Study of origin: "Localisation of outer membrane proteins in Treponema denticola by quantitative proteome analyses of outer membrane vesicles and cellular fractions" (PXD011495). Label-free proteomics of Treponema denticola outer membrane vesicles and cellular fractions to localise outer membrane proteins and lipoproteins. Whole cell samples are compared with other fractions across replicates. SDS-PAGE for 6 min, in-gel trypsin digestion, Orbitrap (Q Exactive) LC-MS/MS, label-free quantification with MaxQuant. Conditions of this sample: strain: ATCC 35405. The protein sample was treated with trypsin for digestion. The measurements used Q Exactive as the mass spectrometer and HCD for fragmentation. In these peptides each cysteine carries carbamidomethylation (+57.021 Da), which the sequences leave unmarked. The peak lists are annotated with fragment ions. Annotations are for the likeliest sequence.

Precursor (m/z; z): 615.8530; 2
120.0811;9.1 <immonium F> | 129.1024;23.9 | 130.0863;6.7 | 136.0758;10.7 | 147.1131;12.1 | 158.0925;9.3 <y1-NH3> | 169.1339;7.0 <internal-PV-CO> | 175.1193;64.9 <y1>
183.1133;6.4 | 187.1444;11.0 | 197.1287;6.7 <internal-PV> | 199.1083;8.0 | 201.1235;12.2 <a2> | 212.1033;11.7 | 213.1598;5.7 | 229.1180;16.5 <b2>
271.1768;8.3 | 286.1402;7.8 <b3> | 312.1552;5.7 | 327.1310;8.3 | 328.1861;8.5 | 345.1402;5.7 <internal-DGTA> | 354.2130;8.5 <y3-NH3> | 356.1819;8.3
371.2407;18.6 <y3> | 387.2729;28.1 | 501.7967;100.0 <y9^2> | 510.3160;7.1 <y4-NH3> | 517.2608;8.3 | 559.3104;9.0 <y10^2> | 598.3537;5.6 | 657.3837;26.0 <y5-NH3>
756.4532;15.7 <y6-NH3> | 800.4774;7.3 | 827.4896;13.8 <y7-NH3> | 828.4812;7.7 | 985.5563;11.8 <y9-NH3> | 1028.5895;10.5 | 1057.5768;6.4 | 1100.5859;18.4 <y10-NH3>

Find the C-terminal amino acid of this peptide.
Arginine (R).

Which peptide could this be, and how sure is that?
IDGTAVFRPVR
ID confidence: 99%